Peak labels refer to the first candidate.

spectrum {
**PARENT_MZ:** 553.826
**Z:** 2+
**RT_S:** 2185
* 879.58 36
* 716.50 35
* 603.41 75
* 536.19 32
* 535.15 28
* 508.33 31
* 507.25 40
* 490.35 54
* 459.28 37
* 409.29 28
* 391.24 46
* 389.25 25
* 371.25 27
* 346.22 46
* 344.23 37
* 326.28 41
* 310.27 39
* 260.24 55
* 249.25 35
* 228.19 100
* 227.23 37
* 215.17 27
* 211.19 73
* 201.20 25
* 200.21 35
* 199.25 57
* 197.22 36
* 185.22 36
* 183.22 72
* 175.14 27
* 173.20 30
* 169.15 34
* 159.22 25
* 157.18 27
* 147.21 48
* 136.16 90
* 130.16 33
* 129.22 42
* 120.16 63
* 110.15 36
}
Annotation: {"136.16": "imm(Y)", "147.21": "y1", "211.19": "b2-17", "228.19": "b2", "260.24": "y2", "371.25": "y3-18", "389.25": "y3", "391.24": "b3", "490.35": "y4", "603.41": "y5", "716.50": "y6", "879.58": "y7"}
First choice: LNYILTELK
Posterior probability: 99%
Mods: none | Chemical formula: C52H87N11O15 | Share of listed intensity explained: 39% | Protein: Glycosyltransferase 25 family member (LOC413713, A0A7M7LSN3) | Position in protein: 427-435 | Precursor neutral mass: 1105.637 Da

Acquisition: The sample analysed here came from Apis mellifera. The sample: material: hemocytes; extract: cell-surface tryptic shaving peptides. Proteins were cut into peptides with trypsin. How were the spectra acquired? On Orbitrap Exploris 240, using HCD. Expect fragment mass errors of up to 0.5 m/z.